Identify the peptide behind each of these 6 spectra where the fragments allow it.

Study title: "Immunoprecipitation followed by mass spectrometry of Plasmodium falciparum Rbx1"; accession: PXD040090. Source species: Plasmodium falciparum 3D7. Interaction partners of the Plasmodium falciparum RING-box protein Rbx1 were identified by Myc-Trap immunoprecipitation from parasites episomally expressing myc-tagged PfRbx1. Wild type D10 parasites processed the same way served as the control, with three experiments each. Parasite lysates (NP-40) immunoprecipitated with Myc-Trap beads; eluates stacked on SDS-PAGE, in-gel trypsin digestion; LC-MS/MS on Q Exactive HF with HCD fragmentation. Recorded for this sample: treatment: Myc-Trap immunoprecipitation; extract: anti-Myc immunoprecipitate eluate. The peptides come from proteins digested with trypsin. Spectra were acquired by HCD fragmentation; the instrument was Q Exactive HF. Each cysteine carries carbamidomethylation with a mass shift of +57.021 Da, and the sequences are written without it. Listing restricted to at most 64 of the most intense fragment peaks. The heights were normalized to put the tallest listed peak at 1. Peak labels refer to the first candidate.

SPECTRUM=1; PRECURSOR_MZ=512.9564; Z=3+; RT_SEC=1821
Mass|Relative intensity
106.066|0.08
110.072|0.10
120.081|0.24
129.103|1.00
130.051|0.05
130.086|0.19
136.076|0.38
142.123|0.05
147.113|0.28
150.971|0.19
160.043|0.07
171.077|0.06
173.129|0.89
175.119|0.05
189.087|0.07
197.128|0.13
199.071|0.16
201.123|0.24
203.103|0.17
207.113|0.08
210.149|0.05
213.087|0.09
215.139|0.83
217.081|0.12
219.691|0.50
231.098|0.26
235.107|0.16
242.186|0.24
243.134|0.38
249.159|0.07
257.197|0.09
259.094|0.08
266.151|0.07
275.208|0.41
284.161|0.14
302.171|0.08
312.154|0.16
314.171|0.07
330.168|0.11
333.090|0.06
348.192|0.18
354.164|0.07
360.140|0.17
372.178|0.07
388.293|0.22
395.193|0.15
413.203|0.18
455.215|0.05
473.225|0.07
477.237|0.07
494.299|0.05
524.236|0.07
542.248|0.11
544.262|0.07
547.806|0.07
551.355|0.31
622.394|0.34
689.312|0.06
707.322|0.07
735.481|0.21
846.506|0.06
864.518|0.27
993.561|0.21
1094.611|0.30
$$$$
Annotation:
147.113	y1 +K
275.208	y2 +K
388.293	y3 +L
551.355	y4 +Y
622.394	y5 +A
735.481	y6 +L
864.518	y7 +E
993.561	y8 +E
1094.611	y9 +T
547.806	y9++
243.134	b2 +IE
330.168	b3 +S
129.103	y1-H2O
130.086	y1-NH3
257.197	y2-H2O
846.506	y7-H2O
312.154	b3-H2O
215.139	a2
302.171	a3
173.129	int(SL-CO)
189.087	int(ES-CO)
199.071	int(ES-H2O)
201.123	int(SL)
203.103	int(TE-CO)
207.113	int(AY-CO)
213.087	int(TE-H2O)
217.081	int(ES)
231.098	int(TE)
235.107	int(AY)
242.186	int(LK)
259.094	int(EE)
314.171	int(ELA)
348.192	int(LAY)
354.164	int(EEL-H2O)
360.140	int(TEE)
372.178	int(EEL)
473.225	int(LTEE)
477.237	int(ELAY)
136.076	Y immonium
Likeliest peptide: IESLTEELAYLKK (secure)
Matched intensity: 77%
Residues the ladder does not order: I1-E2

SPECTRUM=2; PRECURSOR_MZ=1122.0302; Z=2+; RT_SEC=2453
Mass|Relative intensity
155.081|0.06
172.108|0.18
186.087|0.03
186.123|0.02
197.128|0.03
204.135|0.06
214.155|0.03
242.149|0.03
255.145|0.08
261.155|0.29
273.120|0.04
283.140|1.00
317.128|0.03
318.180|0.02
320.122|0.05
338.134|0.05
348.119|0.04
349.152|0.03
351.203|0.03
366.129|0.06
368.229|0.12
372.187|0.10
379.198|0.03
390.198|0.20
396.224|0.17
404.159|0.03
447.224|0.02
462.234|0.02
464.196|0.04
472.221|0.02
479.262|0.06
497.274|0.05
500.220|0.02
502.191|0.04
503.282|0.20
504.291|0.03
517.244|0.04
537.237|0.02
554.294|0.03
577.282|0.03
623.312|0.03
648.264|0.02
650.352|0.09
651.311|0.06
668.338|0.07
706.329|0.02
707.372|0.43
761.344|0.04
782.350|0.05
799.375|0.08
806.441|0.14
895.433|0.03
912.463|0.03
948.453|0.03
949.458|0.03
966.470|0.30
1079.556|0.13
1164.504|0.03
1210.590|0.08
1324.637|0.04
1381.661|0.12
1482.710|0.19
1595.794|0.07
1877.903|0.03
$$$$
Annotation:
204.135	y2 +GK
261.155	y3 +G
390.198	y4 +E
503.282	y5 +L
650.352	y6 +F
707.372	y7 +G
806.441	y8 +V
966.470	y9 +C
1079.556	y10 +I
1210.590	y11 +M
1324.637	y12 +N
1381.661	y13 +G
1482.710	y14 +T
1595.794	y15 +I
366.129	b3 +(+27.99)-SSY
648.264	b6 +PGQ
761.344	b7 +I
1164.504	b11
186.123	y2-H2O
372.187	y4-H2O
948.453	y9-H2O
348.119	b3-H2O
502.191	b5-H2O
338.134	a3
155.081	int(PG)
186.087	int(GQ)
214.155	int(QI-CO)
242.149	int(QI)
273.120	int(TGN)
283.140	int(PGQ)
317.128	int(CVG)
318.180	int(GFL)
396.224	int(PGQI)
404.159	int(TGNM)
447.224	int(GFLE)
464.196	int(CVGF)
497.274	int(PGQIT)
554.294	int(PGQITG)
949.458	y9-H2O M+1
Likeliest peptide: (+27.99)-SSYPGQITGNMICVGFLEGGK (uncertain); or S(+27.99)SYPGQITGNMICVGFLEGGK (outside chance); or SS(+27.99)YPGQITGNMICVGFLEGGK (outside chance)
The peaks do not settle the modification site.

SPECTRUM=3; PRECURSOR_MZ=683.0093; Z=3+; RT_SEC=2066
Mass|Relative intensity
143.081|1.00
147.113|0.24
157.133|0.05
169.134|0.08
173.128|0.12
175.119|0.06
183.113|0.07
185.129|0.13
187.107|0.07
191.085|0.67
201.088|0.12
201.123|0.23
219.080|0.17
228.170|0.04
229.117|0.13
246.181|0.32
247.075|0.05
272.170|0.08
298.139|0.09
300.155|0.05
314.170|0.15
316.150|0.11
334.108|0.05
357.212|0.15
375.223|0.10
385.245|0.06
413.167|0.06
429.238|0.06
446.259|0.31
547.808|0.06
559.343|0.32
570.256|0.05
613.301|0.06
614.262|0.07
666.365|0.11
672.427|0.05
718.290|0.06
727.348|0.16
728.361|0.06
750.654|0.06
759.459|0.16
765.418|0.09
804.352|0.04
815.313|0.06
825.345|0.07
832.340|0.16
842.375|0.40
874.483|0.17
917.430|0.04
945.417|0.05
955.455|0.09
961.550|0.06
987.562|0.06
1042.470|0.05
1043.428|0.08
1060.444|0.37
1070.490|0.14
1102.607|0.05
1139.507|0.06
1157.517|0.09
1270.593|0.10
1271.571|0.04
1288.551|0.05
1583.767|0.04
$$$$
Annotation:
147.113	y1 +K
246.181	y2 +V
375.223	y3 +E
446.259	y4 +A
559.343	y5 +I
672.427	y6 +I
759.459	y7 +S
874.483	y8 +D
987.562	y9 +L
1102.607	y10 +D
219.080	b2 +SM
334.108	b3 +D
718.290	b6 +NNR
832.340	b7 +N
945.417	b8 +L
1060.444	b9 +D
1288.551	b11 +LD
228.170	y2-H2O
357.212	y3-H2O
429.238	y4-NH3
815.313	b7-NH3
1043.428	b9-NH3
191.085	a2
157.133	int(IA-CO)
173.128	int(SI-CO)
183.113	int(SI-H2O)
185.129	int(IA)
201.088	int(AE)
201.123	int(SI)
229.117	int(LD)
247.075	int(MD)
298.139	int(LDS-H2O)
300.155	int(AEV)
314.170	int(IAE)
316.150	int(LDS)
385.245	int(SIIA)
Likeliest peptide: SMDNNRNLDLDSIIAEVK (secure)
Matched intensity: 61%
Residues the ladder does not order: S1-M2, N4-R6

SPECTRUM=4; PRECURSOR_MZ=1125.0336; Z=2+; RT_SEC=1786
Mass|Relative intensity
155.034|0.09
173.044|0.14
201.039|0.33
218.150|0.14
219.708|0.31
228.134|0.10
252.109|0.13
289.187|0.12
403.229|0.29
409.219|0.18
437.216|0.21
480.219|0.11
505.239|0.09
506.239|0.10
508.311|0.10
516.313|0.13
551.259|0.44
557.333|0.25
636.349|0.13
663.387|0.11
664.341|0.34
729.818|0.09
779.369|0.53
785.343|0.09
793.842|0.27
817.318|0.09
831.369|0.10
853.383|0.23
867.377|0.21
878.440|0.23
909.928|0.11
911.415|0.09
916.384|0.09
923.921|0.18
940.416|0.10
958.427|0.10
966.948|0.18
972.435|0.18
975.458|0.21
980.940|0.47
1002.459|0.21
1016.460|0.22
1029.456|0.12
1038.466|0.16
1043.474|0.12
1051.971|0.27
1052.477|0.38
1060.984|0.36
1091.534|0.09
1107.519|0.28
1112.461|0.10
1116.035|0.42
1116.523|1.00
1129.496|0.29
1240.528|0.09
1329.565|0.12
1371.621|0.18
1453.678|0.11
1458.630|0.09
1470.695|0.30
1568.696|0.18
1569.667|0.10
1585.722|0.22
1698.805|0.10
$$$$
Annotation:
218.150	y2 +AK
289.187	y3 +A
403.229	y4 +N
516.313	y5 +I
663.387	y6 +F
1091.534	y10
1371.621	y12 +LE(+37.96)
1470.695	y13 +V
1585.722	y14 +D
1698.805	y15 +I
975.458	y17++ +HN
437.216	b4
551.259	b5 +N
664.341	b6 +I
779.369	b7 +D
878.440	b8 +V
1329.565	b12
1458.630	b13 +E
729.818	b13++
793.842	b14++ +Q
867.377	b15++ +F
923.921	b16++ +I
980.940	b17++ +N
1016.460	b18++ +A
1051.971	b19++ +A
1240.528	y11-H2O
1453.678	y13-NH3
966.948	y17-NH3++
1569.667	b14-NH3
785.343	b14-NH3++
972.435	b17-NH3++
1043.474	b19-NH3++
409.219	a4
636.349	a6
1116.035	precursor-H2O++
1116.523	precursor-NH3++
228.134	int(NI)
252.109	int(HN)
480.219	int(HNID)
1052.477	b19++ M+1
Likeliest peptide: LGEHNIDVLEGNEQFINAAK with a potassium ion in place of a proton (+37.956 Da); the site is not settled (probable)

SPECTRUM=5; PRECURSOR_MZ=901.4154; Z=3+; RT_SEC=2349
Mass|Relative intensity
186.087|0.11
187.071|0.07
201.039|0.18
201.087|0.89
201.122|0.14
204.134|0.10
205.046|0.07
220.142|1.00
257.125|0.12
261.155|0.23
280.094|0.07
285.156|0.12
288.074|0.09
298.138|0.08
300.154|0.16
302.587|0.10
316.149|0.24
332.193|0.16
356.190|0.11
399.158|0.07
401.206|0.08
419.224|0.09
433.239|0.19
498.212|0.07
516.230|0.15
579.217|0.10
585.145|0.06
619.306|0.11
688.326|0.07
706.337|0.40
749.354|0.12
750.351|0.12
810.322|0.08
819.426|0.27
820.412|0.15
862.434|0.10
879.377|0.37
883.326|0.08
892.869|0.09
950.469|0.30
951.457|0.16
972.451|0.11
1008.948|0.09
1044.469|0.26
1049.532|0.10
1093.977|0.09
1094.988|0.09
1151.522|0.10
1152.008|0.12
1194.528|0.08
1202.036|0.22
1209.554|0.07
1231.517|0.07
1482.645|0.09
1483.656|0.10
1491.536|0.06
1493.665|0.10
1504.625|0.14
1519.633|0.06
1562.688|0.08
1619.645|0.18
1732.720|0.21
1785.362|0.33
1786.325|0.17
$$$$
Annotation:
204.134	y2 +GK
261.155	y3 +G
332.193	y4 +A
433.239	y5 +T
619.306	y7 +GE
706.337	y8 +S
819.426	y9 +L
950.469	y10 +M
1049.532	y11 +V
1209.554	y12 +C
1504.625	y15 +GTD(+21.98)
1619.645	y16 +D
810.322	y16++
1732.720	y17 +L
1008.948	y20++ +NAV
1044.469	y21++ +A
1151.522	y23++ +DV
1202.036	y24++ +T
201.087	b2 +AE
300.154	b3 +V
401.206	b4 +T
516.230	b5 +D
1493.665	b15
688.326	y8-H2O
498.212	b5-H2O
186.087	int(AN)
187.071	int(GE)
201.122	int(VT)
257.125	int(ANA)
285.156	int(VAN)
298.138	int(VTD-H2O)
316.149	int(VTD)
356.190	int(VANA)
Likeliest peptide: AEVTDVANAVLDGTDCVMLSGETAGGK + a sodium ion in place of a proton (+21.982 Da) (site open) (probable)

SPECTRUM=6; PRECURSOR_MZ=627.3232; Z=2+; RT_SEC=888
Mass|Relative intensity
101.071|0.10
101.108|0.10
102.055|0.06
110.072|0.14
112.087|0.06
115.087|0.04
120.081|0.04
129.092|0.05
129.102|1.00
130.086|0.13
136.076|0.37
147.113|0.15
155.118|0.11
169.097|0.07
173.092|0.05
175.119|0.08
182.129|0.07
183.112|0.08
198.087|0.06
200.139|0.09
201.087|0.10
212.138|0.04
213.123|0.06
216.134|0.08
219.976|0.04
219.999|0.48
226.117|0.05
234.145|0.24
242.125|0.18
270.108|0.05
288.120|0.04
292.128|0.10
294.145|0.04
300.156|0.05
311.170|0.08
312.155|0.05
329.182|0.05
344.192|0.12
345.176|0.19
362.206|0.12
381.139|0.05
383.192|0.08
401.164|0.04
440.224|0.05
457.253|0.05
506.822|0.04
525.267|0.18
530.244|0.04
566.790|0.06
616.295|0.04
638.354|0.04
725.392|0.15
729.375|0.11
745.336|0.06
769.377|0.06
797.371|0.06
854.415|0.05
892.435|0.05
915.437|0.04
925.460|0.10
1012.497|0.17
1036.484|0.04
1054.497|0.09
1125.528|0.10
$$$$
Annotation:
147.113	y1 +K
234.145	y2 +S
362.206	y3 +Q
525.267	y4 +Y
638.354	y5 +L
725.392	y6 +S
854.415	y7 +E
925.460	y8 +A
1054.497	y9 +E
1125.528	y10 +A
200.139	b2 +KA
329.182	b3 +E
616.295	b6 +AES
729.375	b7 +L
892.435	b8 +Y
129.102	y1-H2O
130.086	y1-NH3
216.134	y2-H2O
344.192	y3-H2O
345.176	y3-NH3
1036.484	y9-H2O
182.129	b2-H2O
183.112	b2-NH3
311.170	b3-H2O
312.155	b3-NH3
383.192	b4-NH3
101.108	a1
173.092	int(AE-CO)
201.087	int(AE)
270.108	int(AES-H2O)
288.120	int(AES)
292.128	int(YQ)
401.164	int(AEAE)
101.071	Q immonium
102.055	E immonium
136.076	Y immonium
Likeliest peptide: KAEAESLYQSK (secure)
Matched intensity: 66%
Residues the ladder does not order: none